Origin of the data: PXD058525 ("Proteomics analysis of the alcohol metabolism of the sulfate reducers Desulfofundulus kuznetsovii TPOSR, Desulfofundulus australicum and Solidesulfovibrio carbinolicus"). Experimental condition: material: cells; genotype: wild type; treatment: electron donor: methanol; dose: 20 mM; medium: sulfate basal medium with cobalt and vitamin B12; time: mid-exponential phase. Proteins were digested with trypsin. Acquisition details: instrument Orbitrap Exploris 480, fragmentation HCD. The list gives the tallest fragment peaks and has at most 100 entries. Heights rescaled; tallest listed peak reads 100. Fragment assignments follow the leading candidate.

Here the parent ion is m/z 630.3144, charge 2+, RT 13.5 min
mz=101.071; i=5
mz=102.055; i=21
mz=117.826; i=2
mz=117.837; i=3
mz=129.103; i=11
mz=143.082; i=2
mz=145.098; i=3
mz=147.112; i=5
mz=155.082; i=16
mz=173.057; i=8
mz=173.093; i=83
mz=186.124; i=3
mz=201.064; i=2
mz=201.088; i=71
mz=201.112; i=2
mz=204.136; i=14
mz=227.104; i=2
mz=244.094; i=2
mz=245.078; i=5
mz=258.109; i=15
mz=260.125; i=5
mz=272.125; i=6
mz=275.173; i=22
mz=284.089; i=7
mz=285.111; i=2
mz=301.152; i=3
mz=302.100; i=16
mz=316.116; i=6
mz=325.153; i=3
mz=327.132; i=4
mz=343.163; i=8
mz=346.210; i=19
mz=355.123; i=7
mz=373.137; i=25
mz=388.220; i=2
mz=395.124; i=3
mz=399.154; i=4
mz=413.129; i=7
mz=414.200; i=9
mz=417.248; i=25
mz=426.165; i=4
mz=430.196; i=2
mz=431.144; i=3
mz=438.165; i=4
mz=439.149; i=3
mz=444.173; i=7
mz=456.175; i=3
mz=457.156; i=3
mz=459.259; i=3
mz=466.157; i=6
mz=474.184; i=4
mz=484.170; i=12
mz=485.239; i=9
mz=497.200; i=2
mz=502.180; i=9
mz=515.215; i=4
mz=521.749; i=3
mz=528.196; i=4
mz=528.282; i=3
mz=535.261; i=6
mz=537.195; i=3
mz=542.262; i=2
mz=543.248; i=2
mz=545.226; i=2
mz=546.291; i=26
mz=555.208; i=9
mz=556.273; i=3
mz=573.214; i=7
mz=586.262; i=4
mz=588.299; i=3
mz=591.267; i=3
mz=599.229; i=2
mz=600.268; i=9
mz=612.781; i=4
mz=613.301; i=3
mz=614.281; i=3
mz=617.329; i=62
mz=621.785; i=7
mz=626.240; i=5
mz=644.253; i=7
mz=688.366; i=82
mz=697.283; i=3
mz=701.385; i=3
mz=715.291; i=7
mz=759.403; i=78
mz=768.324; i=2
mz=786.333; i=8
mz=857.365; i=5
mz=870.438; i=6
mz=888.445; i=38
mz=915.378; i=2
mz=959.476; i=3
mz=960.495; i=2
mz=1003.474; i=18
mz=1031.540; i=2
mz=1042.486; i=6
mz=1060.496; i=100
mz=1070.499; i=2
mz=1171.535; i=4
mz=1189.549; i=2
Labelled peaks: {"y3 +PGS": 260.125, "y4 +K": 388.220, "y5 +A": 459.259, "y6 +E": 588.299, "y7 +L": 701.385, "y9 +EE": 959.476, "b2 +TA": 173.093, "b3 +Q": 301.152, "b4 +E": 430.196, "y10-17": 1070.499, "y10-18^2": 535.261, "b2-18": 155.082, "a2": 145.098, "immonium Q": 101.071, "immonium E": 102.055}
Proposed sequence: TAQEELEAKPGS [0.90]
Modified residues: none; Formula: C52H86N14O22; Calculated mass: 1258.6041 Da; Precursor mass error: +8.0 ppm; Explained intensity: 15%; Source protein: Uncharacterized protein (C3Y92_10805, A0A4P6HM43)